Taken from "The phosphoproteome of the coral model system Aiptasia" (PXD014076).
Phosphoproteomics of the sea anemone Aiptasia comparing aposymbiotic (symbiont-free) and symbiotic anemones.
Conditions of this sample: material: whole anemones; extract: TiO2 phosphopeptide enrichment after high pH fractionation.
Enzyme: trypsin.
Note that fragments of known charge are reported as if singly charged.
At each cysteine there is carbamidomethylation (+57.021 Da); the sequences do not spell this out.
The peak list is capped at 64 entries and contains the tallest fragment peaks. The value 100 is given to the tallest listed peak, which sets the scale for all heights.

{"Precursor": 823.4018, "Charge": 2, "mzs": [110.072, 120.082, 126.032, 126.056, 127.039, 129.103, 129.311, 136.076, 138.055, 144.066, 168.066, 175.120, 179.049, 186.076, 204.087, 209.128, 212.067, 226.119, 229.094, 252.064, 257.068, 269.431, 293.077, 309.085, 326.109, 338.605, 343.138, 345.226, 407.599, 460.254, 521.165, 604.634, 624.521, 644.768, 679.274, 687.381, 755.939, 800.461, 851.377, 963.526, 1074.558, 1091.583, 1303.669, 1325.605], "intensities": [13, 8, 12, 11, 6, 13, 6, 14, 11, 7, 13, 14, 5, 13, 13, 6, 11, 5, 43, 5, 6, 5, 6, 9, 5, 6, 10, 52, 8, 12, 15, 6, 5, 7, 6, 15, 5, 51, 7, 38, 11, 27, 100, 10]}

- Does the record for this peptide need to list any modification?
  No reportable modification.

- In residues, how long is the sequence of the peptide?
  14 residues.

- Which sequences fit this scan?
  NNNPDQYLQVDLGR
Reliability: near certain

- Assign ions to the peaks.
  y1 175.120; y3 345.226; y4 460.254; y6 687.381; y7 800.461; y8 963.526; y9 1091.583; y11 1303.669; b2 229.094; b3 343.138; y9-NH3 1074.558; b2-NH3 212.067; b3-NH3 326.109; imm. Y 136.076

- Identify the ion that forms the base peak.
  You are looking at y11 at m/z 1303.669, which corresponds to the last 11 residues (PDQYLQVDLGR), charge 1+.

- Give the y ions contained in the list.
  y1, y3, y4, y6, y7, y8, y9 and y11.

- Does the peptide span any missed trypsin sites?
  The peptide contains none.

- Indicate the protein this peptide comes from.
  F5/8 type C domain-containing protein (A0A913YAD9), residues 598 to 611.